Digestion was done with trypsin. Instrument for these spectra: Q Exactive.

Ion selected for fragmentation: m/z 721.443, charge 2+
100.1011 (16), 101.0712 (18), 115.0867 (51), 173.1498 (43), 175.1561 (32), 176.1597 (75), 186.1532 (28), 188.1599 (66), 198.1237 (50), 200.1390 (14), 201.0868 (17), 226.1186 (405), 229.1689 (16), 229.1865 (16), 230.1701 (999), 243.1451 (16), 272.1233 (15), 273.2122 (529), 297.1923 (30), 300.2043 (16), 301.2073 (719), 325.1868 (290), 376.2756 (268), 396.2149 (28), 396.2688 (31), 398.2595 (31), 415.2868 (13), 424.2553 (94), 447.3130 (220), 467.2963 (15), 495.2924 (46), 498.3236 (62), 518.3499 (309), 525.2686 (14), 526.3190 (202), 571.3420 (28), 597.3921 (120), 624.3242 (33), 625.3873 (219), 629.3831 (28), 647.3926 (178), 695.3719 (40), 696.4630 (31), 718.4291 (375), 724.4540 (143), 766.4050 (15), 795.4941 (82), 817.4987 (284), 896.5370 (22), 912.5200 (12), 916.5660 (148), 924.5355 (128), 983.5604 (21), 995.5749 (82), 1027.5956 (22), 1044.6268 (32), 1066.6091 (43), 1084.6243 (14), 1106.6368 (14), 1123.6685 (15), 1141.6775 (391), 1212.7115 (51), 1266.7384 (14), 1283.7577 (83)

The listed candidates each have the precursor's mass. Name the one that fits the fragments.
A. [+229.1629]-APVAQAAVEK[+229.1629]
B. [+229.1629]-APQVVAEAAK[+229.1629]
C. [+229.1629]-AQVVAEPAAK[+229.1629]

B, sequence [+229.1629]-APQVVAEAAK[+229.1629].

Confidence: 0.99
Identified fragments: cleaved tag at 230.1701, b1 at 301.2073, a1 at 273.2122, internal-PQ at 226.1186, y9 at 1141.6775, y5 at 718.4291, y3 at 518.3499, internal-PQV at 325.1868, y6 at 817.4987, y1 at 376.2756, y2 at 447.3130, b4 at 625.3873, b3 at 526.3190, y4 at 647.3926, y7 at 916.5660, b5 at 724.4540, b7 at 924.5355, a4 at 597.3921, internal-PQVV at 424.2553, b6 at 795.4941, b8 at 995.5749, a3 at 498.3236, internal-PQ-CO at 198.1237, internal-PQVVA at 495.2924, b9 at 1066.6091, y8 at 1044.6268, b2 at 398.2595, a5 at 696.4630, y4-H2O at 629.3831, y9^2 at 571.3420, a7 at 896.5370, y8-NH3 at 1027.5956, Q immonium at 101.0712, internal-AE at 201.0868, y9-H2O at 1123.6685, internal-AEA at 272.1233